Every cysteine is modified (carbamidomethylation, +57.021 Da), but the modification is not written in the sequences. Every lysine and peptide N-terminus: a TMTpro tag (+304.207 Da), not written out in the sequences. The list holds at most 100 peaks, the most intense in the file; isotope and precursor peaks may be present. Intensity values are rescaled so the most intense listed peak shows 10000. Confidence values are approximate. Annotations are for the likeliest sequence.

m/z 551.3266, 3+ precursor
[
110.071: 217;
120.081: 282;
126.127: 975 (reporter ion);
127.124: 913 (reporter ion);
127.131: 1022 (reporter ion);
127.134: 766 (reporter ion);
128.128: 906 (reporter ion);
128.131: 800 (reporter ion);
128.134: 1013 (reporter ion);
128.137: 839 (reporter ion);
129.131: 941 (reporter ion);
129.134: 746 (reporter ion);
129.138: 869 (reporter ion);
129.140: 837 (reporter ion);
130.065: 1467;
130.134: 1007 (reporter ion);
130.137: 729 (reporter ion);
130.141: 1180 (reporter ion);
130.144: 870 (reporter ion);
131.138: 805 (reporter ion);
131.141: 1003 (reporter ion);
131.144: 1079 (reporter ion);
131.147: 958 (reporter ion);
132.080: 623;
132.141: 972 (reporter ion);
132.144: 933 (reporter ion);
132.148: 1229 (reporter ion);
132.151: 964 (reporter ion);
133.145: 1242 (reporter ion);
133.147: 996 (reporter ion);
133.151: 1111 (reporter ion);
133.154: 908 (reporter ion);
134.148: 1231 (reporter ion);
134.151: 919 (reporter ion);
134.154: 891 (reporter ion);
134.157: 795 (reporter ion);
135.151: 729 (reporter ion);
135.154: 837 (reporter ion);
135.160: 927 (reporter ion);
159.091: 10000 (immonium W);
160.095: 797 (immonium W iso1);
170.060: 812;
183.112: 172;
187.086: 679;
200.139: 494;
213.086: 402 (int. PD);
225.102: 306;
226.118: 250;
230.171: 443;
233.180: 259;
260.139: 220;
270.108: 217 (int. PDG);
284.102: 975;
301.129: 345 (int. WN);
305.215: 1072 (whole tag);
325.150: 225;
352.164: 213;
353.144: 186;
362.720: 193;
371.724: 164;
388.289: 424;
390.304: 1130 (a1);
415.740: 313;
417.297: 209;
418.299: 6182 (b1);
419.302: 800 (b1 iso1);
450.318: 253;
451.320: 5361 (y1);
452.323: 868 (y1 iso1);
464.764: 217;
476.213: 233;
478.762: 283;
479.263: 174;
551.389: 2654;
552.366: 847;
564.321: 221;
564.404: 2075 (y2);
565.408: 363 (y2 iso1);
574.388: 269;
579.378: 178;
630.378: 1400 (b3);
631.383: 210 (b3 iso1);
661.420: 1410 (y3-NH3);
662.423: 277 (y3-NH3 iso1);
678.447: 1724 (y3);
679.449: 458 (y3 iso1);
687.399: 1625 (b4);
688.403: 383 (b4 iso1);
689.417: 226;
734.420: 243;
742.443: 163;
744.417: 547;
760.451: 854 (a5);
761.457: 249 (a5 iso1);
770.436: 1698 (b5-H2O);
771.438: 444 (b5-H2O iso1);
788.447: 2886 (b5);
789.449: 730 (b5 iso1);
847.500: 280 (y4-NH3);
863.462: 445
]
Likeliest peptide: LPDGTWNLK
Posterior probability: 0.99
Protein: Dual specificity tyrosine-phosphorylation-regulated kinase 1A (DYRK1A, Q13627) | Residues: 398-406 | Observed mass: 1650.958 Da | Order taken from the database: P2-D3

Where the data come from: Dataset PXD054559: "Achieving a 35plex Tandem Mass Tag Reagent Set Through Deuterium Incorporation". The sample was taken from Homo sapiens. Sample details: material: cells. Protein cleavage by trypsin. The spectra were recorded with HCD fragmentation.